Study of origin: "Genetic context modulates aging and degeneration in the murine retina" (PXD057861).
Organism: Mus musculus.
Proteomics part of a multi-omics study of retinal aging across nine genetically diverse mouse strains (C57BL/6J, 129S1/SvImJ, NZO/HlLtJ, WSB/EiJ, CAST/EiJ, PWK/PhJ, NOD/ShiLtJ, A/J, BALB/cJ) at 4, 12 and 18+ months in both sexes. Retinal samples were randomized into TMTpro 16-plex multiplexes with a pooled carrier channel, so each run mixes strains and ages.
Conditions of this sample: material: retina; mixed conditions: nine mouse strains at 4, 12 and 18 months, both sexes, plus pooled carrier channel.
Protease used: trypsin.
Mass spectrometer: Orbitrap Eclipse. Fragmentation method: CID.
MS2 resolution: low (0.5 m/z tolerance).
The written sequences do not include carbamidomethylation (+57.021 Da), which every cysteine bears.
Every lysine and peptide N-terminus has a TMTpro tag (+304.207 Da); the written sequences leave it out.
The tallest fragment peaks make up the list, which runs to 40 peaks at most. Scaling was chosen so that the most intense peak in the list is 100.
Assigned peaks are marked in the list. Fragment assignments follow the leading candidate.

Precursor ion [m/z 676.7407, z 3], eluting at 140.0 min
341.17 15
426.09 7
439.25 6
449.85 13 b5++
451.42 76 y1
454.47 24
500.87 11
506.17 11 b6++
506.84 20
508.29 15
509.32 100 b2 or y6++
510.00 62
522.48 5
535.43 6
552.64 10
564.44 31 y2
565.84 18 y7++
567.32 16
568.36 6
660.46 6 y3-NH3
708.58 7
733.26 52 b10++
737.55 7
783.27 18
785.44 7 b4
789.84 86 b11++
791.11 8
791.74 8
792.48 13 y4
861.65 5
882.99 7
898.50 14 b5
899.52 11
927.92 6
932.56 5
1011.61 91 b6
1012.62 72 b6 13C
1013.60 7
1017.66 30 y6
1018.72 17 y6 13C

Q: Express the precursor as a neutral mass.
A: 2027.200 Da, i.e. (m/z − 1.00728) × 3.

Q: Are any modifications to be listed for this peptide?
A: No.

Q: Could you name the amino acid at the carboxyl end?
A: That is lysine (K).

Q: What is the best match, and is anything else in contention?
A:
* GFFELIPQDLIK (prob. 99%)

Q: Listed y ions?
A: y1, y2, y4, y6 and y7.

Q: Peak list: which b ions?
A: b4, b5, b6, b10 and b11.

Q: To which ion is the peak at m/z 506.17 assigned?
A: What appears at m/z 506.17 is b6++, namely the first 6 residues (GFFELI), charge 2+.